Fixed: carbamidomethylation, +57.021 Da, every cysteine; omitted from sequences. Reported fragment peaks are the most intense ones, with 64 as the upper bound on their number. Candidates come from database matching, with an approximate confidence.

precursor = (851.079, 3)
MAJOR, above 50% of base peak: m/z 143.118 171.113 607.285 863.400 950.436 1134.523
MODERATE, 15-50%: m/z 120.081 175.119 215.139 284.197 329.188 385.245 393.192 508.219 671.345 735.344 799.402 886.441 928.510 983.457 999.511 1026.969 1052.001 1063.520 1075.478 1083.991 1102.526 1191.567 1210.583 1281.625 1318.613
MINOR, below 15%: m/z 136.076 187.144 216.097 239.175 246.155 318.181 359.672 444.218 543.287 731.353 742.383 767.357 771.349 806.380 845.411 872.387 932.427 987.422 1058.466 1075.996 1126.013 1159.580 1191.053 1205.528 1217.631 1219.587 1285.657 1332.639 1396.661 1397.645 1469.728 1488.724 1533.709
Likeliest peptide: GILTNSGDFLHDAFLSGAQVDM(+15.99)AR
P(correct): 99%
Modified residues: oxidation on M22; Matched intensity: 80%; Bond coverage: 19 of 23; From protein: Peroxisomal acyl-coenzyme A oxidase 2 (ACOX2, Q99424); Location: 583-606; Species: Homo sapiens; Observed mass: 2550.215 Da
Peak labels: [(120.081, "immonium F"), (143.118, "a2"), (171.113, "b2"), (175.119, "y1"), (187.144, "internal LT-CO"), (215.139, "internal LT"), (216.097, "internal TN"), (246.155, "y2"), (284.197, "b3"), (385.245, "b4"), (393.192, "y3"), (444.218, "y4-CH4SO"), (508.219, "y4"), (543.287, "y5-CH4SO"), (607.285, "y5"), (671.345, "y6-CH4SO"), (735.344, "y6"), (742.383, "y7-CH4SO"), (767.357, "y14^2"), (799.402, "y8-CH4SO"), (806.380, "y7"), (845.411, "precursor-NH3^3"), (863.400, "y8"), (886.441, "y9-CH4SO"), (932.427, "y9-H2O"), (950.436, "y9"), (983.457, "y18^2"), (1026.969, "y19^2"), (1052.001, "y20-CH4SO^2"), (1063.520, "y10"), (1075.478, "y20-NH3^2"), (1083.991, "y20^2"), (1102.526, "y21-CH4SO^2"), (1126.013, "y21-NH3^2"), (1134.523, "y21^2"), (1191.053, "y22^2"), (1210.583, "y11"), (1217.631, "y12-CH4SO"), (1281.625, "y12"), (1396.661, "y13"), (1488.724, "b14"), (1533.709, "y14")]

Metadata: This one is from Homo sapiens. Fragmentation technique: HCD.